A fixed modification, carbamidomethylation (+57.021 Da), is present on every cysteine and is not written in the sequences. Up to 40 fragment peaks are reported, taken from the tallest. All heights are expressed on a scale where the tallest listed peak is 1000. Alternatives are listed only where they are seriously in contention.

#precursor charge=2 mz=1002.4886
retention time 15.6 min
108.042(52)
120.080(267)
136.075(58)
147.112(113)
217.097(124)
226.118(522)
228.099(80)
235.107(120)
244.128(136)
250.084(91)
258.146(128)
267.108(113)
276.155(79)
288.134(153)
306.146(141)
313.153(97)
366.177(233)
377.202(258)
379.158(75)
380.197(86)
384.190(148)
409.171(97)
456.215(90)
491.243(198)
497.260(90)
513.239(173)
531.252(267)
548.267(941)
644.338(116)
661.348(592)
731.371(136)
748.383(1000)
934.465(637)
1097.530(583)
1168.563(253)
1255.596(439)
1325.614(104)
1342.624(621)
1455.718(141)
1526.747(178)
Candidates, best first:
- GSVFSALSSAYWSLGNTEK 99%
Elemental formula: C90H134N22O30
Monoisotopic mass: 2002.9636 Da
Precursor mass error: -0.5 ppm
Bonds covered: 15 of 18
Residues whose order the peaks leave open: G1-V3, F4-S5
Annotation: [(120.080, "immonium F"), (136.075, "immonium Y"), (147.112, "y1"), (217.097, "int. FS-H2O"), (226.118, "b3-H2O"), (235.107, "int. FS"), (244.128, "b3"), (258.146, "y2-H2O"), (276.155, "y2"), (288.134, "int. FSA-H2O"), (306.146, "int. FSA"), (377.202, "y3"), (409.171, "int. SSAY"), (491.243, "y4"), (531.252, "b6-H2O"), (548.267, "y5"), (644.338, "b7-H2O"), (661.348, "y6"), (731.371, "b8-H2O"), (748.383, "y7"), (934.465, "y8"), (1097.530, "y9"), (1168.563, "y10"), (1255.596, "y11"), (1325.614, "b13-H2O"), (1342.624, "y12"), (1455.718, "y13"), (1526.747, "y14")]

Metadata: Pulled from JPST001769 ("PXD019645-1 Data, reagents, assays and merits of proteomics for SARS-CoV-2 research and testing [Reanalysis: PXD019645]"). Digestion enzyme: trypsin. Acquisition instrument: Orbitrap Fusion Lumos.